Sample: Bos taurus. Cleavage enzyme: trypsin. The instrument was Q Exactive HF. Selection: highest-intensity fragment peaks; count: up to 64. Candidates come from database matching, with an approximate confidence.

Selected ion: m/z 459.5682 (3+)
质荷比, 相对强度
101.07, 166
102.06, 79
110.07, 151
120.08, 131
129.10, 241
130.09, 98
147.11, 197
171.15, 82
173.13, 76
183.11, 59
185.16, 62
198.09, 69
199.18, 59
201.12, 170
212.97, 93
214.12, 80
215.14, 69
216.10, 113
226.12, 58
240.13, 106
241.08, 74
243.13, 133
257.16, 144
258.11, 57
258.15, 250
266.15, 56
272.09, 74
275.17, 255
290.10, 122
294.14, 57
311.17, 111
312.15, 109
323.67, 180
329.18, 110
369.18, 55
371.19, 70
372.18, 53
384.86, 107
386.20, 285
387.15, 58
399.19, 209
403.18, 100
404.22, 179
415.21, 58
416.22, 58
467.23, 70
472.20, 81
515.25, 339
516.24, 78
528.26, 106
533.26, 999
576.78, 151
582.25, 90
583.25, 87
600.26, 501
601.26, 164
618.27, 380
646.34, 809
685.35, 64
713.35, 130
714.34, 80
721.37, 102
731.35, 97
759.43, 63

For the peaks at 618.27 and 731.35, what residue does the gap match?
Subtraction gives 113.08, which matches the residue mass of leucine or isoleucine (L/I) (113.08).

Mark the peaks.
101.07 -> a1, 102.06 -> immonium E, 129.10 -> y1-H2O, 130.09 -> y1-NH3, 147.11 -> y1, 173.13 -> SL-CO internal, 183.11 -> SL-H2O internal, 198.09 -> b2-H2O, 201.12 -> SL internal, 215.14 -> IE-CO internal, 216.10 -> b2, 243.13 -> IE internal, 257.16 -> y2-H2O, 258.11 -> EQ internal, 258.15 -> y2-NH3, 272.09 -> SSD-H2O internal, 275.17 -> y2, 290.10 -> SSD internal, 311.17 -> b3-H2O, 312.15 -> b3-NH3, 323.67 -> y5²⁺, 329.18 -> b3, 386.20 -> y3-H2O, 387.15 -> EEQ internal, 399.19 -> b4-NH3, 403.18 -> LSSD internal, 404.22 -> y3, 416.22 -> b4, 515.25 -> y4-H2O, 516.24 -> y9-NH3²⁺, 533.26 -> y4, 600.26 -> b6-H2O, 618.27 -> b6, 646.34 -> y5, 713.35 -> b7-H2O, 731.35 -> b7, 759.43 -> y6

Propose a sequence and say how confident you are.
QSLSSDIIEEQK (confidence 0.99)

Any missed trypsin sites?
Zero.

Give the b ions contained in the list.
b2, b3, b4, b6 and b7.